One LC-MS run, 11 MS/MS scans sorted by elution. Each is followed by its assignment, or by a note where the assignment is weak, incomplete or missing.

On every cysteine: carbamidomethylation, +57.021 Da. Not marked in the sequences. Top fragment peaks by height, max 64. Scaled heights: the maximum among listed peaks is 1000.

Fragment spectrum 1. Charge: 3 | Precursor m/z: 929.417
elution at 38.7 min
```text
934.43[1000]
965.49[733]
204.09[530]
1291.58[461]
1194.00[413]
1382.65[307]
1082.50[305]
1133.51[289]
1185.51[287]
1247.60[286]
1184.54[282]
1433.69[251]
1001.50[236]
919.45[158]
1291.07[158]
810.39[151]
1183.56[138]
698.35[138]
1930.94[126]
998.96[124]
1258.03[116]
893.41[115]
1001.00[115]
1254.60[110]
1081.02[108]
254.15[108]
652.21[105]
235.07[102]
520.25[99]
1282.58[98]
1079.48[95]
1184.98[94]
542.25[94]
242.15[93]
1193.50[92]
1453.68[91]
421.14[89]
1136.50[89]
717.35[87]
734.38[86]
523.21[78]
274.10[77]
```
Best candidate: ASLQDNCEPSTEAGAATYAESEKAER with an M+1 precursor
Probability: 65%
Competing matches: ASLQDN[+0.9840]CEPSTEAGAATYAESEKAER [20%]
The extra dalton could be deamidation or an isotope peak.
Observed mass: 2785.229 Da (M+1 peak)
Peak assignments, assuming the first:
  254.15 b3-H2O
  919.45 y8
  934.43 y18^2
  998.96 y19^2
  1082.50 y9
  1183.56 y10
  1184.98 y22-NH3^2
  1193.50 y22^2
  1194.00 y22^2 M+1
  1254.60 y11
  1382.65 y13
  1453.68 y14

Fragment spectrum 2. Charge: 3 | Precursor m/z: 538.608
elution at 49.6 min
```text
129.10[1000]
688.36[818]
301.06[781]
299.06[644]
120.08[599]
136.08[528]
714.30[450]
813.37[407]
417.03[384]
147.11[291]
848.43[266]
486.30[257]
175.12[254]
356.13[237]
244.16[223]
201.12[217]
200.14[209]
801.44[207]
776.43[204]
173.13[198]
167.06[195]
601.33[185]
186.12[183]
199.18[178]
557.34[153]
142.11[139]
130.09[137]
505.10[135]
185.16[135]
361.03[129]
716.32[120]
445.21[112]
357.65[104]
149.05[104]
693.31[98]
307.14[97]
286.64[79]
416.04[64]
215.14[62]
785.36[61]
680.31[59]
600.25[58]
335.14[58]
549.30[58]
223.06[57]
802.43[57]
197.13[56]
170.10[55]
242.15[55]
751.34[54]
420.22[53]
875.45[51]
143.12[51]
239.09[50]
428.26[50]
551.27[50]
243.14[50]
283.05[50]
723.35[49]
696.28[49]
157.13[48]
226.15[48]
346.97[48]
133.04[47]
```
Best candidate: HW[+31.9898]PFNVISDGGKPK
Probability: 90%
Competing matches: n/a
Protein's organism: Nasonia vitripennis | Observed mass: 1612.802 Da
Peak assignments:
  120.08 imm. F
  129.10 y1-H2O
  130.09 y1-NH3
  147.11 y1
  226.15 y2-H2O
  243.14 GGK internal
  244.16 y2
  356.13 b2
  357.65 b5^2
  486.30 y5
  600.25 b4
  601.33 y6
  688.36 y7
  714.30 b5
  801.44 y8
  813.37 b6

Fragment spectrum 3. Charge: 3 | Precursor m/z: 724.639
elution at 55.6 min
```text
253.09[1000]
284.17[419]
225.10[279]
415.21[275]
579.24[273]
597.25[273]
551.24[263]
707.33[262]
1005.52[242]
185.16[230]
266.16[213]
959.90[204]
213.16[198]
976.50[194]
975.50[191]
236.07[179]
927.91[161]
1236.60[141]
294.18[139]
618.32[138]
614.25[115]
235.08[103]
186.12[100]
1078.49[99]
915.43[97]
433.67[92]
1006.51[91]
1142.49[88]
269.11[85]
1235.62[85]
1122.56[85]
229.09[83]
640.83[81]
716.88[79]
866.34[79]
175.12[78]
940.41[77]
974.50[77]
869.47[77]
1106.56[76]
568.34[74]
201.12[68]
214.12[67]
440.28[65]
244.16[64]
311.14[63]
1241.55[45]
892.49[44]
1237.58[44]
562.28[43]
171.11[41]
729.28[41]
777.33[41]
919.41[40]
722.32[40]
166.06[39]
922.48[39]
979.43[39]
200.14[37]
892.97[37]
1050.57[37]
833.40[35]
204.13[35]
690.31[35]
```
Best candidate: DHPESYHYYM[+15.9949]YNNFFK with an M+1 precursor
Probability: 85%
Competing matches: other [15%]
Protein's organism: Nasonia vitripennis | Observed mass: 2170.895 Da (M+1 peak)
Peak assignments:
  225.10 a2
  235.08 b2-H2O
  253.09 b2
  294.18 y2
  433.67 b7^2
  614.25 PESYH internal
  729.28 b6
  866.34 b7
  915.43 y7-CH4SO
  959.90 y14^2
  979.43 y7
  1078.49 y8-CH4SO
  1142.49 y8
  1241.55 y9-CH4SO

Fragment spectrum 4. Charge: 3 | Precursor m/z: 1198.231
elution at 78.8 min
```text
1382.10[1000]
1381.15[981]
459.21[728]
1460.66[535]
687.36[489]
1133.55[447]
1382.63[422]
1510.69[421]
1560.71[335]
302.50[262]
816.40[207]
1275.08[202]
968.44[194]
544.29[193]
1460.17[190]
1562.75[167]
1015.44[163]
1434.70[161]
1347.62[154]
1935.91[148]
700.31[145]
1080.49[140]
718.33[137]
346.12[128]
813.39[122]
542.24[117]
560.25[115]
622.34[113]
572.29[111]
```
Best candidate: ITEDITGTPDDEVAQAAADEDTEFLKEPSAIGDK with an M+1 precursor
Probability: 60%
Competing matches: other [40%]
Observed mass: 3591.671 Da (M+1 peak)
Peak assignments:
  346.12 TED internal
  459.21 b4
  544.29 a5
  572.29 b5
  687.36 y7
  813.39 b8-H2O
  816.40 y8
  968.44 y18^2
  1275.08 y24^2
  1381.15 y26^2
  1460.17 y28^2
  1510.69 y29^2
  1935.91 y18

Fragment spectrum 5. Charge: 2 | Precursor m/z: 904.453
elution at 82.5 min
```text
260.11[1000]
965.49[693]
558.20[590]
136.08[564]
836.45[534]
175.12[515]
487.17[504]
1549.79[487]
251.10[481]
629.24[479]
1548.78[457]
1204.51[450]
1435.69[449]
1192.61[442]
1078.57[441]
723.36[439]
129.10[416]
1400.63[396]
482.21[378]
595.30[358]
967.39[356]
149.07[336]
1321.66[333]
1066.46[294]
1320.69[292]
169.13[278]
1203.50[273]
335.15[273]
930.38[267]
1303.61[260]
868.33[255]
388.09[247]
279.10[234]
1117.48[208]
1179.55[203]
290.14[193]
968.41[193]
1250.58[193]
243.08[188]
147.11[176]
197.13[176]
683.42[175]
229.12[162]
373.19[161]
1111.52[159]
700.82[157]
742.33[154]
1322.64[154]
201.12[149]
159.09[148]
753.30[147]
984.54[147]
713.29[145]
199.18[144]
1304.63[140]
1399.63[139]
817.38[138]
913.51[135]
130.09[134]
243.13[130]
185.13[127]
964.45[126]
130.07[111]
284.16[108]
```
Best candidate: MQLDQNLELQLFCR
Probability: 90%
Competing matches: n/a
Observed mass: 1806.891 Da
Peak assignments:
  175.12 y1
  243.08 b2-NH3
  260.11 b2
  335.15 y2
  373.19 b3
  482.21 y3
  595.30 y4
  713.29 b6-NH3
  723.36 y5
  836.45 y6
  965.49 y7
  1078.57 y8
  1192.61 y9
  1435.69 y11
  1548.78 y12
  1549.79 y12 M+1

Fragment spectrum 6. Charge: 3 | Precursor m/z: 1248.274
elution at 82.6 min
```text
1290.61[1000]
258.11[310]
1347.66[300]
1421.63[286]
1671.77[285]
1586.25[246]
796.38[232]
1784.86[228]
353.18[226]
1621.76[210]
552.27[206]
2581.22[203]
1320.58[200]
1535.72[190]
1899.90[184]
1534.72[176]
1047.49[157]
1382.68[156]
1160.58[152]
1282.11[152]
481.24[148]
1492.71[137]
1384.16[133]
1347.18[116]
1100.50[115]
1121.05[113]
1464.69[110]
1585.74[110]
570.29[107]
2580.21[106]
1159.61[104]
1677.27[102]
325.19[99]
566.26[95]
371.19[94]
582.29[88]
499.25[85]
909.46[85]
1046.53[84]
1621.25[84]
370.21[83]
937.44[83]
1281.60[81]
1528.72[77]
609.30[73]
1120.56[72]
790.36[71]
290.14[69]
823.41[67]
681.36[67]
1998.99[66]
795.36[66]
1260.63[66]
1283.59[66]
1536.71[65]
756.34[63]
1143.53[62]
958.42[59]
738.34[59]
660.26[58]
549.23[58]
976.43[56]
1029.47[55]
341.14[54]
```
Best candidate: EQIQAGEGYAIPNEGALVDIHLTGYYNGTVFEDR with an M+3 precursor
Probability: 99%
Competing matches: n/a
Observed mass: 3741.800 Da (M+3 peak)
Peak assignments:
  258.11 b2
  290.14 y2
  325.19 IPN internal
  341.14 PNE internal
  353.18 b3-H2O
  370.21 QIQ internal
  371.19 b3
  481.24 b4-H2O
  499.25 b4
  549.23 y4-NH3
  552.27 b5-H2O
  566.26 y4
  570.29 b5
  582.29 PNEGAL internal
  609.30 b6-H2O
  738.34 b7-H2O
  756.34 b7
  795.36 b8-H2O
  823.41 y7
  937.44 y8
  958.42 b9-H2O
  976.43 b9
  1029.47 b10-H2O
  1047.49 b10
  1100.50 y9
  1120.56 y20^2
  1121.05 y20^2 M+1
  1143.53 b11-NH3
  1160.58 b11
  1281.60 y23-H2O^2
  1282.11 y23-NH3^2
  1290.61 y23^2
  1320.58 y11
  1347.18 y24^2
  1382.68 y25^2
  1421.63 y12
  1492.71 y27^2
  1534.72 y13
  1535.72 y13 M+1
  1585.74 y29^2
  1586.25 y29^2 M+1
  1621.25 y30^2
  1621.76 y30^2 M+1
  1671.77 y14
  1784.86 y15
  1899.90 y16
  1998.99 y17
  2580.21 y23
  2581.22 y23 M+1

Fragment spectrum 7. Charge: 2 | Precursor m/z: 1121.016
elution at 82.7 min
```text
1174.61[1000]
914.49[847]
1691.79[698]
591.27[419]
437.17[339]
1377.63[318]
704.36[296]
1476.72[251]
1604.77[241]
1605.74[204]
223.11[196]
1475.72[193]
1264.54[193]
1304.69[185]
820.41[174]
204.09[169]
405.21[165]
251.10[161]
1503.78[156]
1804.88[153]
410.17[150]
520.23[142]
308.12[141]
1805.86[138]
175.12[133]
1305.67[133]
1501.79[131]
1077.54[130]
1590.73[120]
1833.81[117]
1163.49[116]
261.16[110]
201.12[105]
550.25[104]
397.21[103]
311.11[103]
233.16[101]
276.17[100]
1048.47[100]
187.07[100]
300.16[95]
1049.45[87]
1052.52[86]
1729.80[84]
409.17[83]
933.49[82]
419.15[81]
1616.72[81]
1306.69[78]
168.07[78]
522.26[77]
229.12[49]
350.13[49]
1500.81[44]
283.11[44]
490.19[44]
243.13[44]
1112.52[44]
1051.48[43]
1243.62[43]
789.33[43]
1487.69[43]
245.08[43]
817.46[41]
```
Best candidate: SYGEISEN[-17.0265]GFPYPIIADETR
Probability: 70%
Competing matches: other [30%]
Observed mass: 2240.017 Da
Peak assignments:
  175.12 y1
  187.07 GE internal
  201.12 IS internal
  223.11 a2
  243.13 EI internal
  245.08 DE internal
  251.10 b2
  276.17 y2
  300.16 GEI internal
  308.12 b3
  350.13 YGE internal
  405.21 y3
  409.17 a4
  419.15 b4-H2O
  437.17 b4
  520.23 y4
  550.25 b5
  591.27 y5
  704.36 y6
  914.49 y8
  1112.52 precursor-NH3^2
  1174.61 y10
  1475.72 y13
  1476.72 y13 M+1
  1604.77 y14
  1691.79 y15
  1804.88 y16

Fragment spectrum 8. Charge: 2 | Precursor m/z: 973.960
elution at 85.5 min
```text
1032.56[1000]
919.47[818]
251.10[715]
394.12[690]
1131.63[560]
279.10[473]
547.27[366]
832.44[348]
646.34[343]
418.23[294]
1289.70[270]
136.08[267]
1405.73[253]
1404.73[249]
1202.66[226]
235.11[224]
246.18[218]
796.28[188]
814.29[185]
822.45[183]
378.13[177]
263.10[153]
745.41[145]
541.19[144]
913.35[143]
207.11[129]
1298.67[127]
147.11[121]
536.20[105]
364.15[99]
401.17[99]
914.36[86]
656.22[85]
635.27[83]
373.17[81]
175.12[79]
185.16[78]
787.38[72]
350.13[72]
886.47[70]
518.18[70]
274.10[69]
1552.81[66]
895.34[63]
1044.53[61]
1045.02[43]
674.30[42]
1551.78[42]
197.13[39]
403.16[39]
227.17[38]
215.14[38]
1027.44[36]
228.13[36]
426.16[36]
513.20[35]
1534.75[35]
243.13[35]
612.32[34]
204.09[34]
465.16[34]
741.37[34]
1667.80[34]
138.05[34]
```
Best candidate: DYDFDSAVLSSVVEGDVK with an M+2 precursor
Probability: 99%
Competing matches: n/a
Protein's organism: Nasonia vitripennis | Observed mass: 1945.905 Da (M+2 peak)
Peak assignments:
  136.08 imm. Y
  147.11 y1
  235.11 DF-CO internal
  246.18 y2
  251.10 a2
  263.10 DF internal
  274.10 DSA internal
  279.10 b2
  350.13 FDS internal
  373.17 DSAV internal
  378.13 DFD internal
  394.12 b3
  401.17 VEGD internal
  418.23 y4
  426.16 YDF internal
  465.16 DFDS internal
  513.20 a4
  541.19 b4
  547.27 y5
  646.34 y6
  656.22 b5
  745.41 y7
  796.28 b7-H2O
  814.29 b7
  832.44 y8
  895.34 b8-H2O
  913.35 b8
  919.47 y9
  1032.56 y10
  1131.63 y11
  1202.66 y12
  1289.70 y13
  1404.73 y14
  1405.73 y14 M+1
  1534.75 y15-NH3
  1551.78 y15

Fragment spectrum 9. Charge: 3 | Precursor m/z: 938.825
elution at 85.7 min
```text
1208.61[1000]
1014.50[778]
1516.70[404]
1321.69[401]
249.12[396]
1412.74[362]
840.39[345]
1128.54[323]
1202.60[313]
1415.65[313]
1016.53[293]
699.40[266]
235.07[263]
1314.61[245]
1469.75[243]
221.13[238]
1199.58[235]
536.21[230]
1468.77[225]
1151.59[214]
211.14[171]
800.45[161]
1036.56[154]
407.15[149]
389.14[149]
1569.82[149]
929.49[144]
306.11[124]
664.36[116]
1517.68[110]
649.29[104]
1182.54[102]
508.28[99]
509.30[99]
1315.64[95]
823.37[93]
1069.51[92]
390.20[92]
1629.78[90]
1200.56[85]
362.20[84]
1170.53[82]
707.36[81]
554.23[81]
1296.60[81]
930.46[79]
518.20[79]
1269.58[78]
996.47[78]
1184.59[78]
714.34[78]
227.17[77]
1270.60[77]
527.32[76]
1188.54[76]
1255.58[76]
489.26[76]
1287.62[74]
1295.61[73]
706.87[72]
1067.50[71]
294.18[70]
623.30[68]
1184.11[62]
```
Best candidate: LINSVIEGCDSVLPIWSETPIVNEK with an M+2 precursor
Probability: 99%
Competing matches: n/a
Protein's organism: Nasonia vitripennis | Observed mass: 2813.453 Da (M+2 peak)
Peak assignments:
  227.17 b2
  390.20 y3
  489.26 y4
  509.30 b5-H2O
  527.32 b5
  699.40 y6
  706.87 y12^2
  707.36 y12^2 M+1
  714.34 PIWSET internal
  800.45 y7
  929.49 y8
  1016.53 y9
  1170.53 b11-H2O
  1184.11 y21-H2O^2
  1184.59 y10-H2O
  1188.54 b11
  1202.60 y10
  1269.58 b12-H2O
  1270.60 b12-NH3
  1287.62 b12
  1412.74 y12

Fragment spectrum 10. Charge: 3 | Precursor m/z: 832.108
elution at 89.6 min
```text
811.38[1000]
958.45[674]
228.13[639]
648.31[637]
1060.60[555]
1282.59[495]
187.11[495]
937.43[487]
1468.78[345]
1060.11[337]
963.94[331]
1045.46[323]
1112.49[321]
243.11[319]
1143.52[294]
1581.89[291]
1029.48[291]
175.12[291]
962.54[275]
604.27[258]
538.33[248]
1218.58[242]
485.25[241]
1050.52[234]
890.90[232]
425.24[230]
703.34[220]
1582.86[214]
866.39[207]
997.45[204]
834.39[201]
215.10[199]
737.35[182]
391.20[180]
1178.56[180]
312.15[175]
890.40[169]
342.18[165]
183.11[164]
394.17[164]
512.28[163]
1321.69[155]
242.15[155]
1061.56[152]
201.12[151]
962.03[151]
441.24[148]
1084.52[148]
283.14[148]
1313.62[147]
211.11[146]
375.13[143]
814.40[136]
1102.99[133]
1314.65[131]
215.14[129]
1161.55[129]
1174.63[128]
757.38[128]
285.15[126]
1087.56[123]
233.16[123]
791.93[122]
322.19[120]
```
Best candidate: DVCPVDLIIFFDVKNETLISR with an M+1 precursor
Probability: 70%
Competing matches: other [30%]
Observed mass: 2493.302 Da (M+1 peak)
Peak assignments:
  175.12 y1
  187.11 a2
  215.10 b2
  375.13 b3
  962.03 y16^2
  1060.11 y18^2
  1174.63 y10
  1321.69 y11
  1468.78 y12
  1581.89 y13

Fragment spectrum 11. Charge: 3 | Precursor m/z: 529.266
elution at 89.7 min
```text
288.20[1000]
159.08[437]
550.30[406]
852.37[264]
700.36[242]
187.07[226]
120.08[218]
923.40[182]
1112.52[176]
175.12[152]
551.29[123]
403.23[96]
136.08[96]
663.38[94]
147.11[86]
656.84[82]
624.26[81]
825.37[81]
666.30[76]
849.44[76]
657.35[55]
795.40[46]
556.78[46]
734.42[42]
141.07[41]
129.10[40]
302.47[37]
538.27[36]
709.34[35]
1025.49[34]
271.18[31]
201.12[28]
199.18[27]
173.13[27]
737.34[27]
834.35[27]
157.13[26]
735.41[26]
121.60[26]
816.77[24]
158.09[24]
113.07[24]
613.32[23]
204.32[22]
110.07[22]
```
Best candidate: unidentified
Observed mass: 1584.776 Da

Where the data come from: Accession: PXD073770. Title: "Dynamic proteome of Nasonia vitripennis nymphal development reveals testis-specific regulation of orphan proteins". The analysed material came from Nasonia vitripennis. The digest was prepared with trypsin. MS instrument: Q Exactive HF.